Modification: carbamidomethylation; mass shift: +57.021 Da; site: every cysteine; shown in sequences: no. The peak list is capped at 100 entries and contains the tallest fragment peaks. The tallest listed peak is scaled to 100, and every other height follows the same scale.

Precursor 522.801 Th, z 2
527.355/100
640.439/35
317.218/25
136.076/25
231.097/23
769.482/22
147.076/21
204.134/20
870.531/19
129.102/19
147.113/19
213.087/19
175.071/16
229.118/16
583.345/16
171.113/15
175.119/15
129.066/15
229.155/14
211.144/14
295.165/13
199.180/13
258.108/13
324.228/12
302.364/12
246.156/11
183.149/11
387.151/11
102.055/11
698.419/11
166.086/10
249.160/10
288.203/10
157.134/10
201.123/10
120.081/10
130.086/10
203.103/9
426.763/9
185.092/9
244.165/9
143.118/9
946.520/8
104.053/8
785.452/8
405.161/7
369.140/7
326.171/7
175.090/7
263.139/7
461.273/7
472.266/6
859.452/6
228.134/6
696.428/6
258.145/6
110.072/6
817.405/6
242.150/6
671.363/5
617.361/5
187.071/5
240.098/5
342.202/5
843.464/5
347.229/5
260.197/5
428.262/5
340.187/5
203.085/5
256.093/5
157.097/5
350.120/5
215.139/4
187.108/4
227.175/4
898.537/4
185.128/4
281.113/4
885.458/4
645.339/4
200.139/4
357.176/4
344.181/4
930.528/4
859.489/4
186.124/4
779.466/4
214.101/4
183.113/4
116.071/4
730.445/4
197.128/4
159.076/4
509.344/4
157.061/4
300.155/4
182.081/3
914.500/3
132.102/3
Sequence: SSTEIPILGK, 99%
Modifications: none
Formula: C46H81N11O16
Monoisotopic mass: 1043.5863 Da
Matched intensity: 40%
Bond coverage: 7 of 9
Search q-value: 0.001
Neutral mass: 1043.587 Da
Order not shown by the fragments: P6-I7
Peak annotations: immonium E = 102.055, y1-18 = 129.102, y1-17 = 130.086, a2 = 147.076, y1 = 147.113, b2-18 = 157.061, b2 = 175.071, y2-18 = 186.124, y2-17 = 187.108, y2 = 204.134, b3-18 = 258.108, y3 = 317.218, IPI internal = 324.228, TEI-18 internal = 326.171, EIP internal = 340.187, TEI internal = 344.181, b4-18 = 387.151, b4 = 405.161, y8-18^2+ = 426.763, y5 = 527.355, y6 = 640.439, y7 = 769.482, y8 = 870.531

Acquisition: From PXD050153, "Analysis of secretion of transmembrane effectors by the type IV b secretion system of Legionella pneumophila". Sample: Legionella pneumophila. Protein digestion was performed with trypsin. For these measurements the instrument was Q Exactive and fragmentation was done by HCD.